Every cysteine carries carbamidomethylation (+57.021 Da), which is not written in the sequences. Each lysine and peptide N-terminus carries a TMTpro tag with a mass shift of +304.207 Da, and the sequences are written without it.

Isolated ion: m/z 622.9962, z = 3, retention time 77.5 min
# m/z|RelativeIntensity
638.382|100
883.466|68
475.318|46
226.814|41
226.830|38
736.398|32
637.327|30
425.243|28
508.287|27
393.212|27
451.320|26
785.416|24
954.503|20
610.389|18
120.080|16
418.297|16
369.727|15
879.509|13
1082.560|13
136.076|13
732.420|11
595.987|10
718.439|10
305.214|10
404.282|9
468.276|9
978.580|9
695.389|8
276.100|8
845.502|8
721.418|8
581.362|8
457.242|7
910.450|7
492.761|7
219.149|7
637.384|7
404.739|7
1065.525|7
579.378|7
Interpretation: LGYM[Oxidation]QAFVEYGIR
Probability: 99%
Other contenders: none found
PTMs: oxidation on M4; Calculated mass: 1865.9670 Da; Precursor error: -0.1 ppm; Neutral mass: 1865.967 Da; Stretches of unproven order: Y10-R13
Identified fragments: 508.287 (y4), 637.327 (y5), 736.398 (y6), 883.466 (y7), 954.503 (y8), 1082.560 (y9), 418.297 (b1), 475.318 (b2), 638.382 (b3), 785.416 (b4), 1065.525 (y9-NH3), 721.418 (b4-CH4SO), 610.389 (a3), 276.100 (M[Oxidation]Q internal), 120.080 (imm(F)), 136.076 (imm(Y)), 305.214 (tag ion)

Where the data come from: The enzyme used for digestion was trypsin. Analysis was carried out on Orbitrap Fusion Lumos.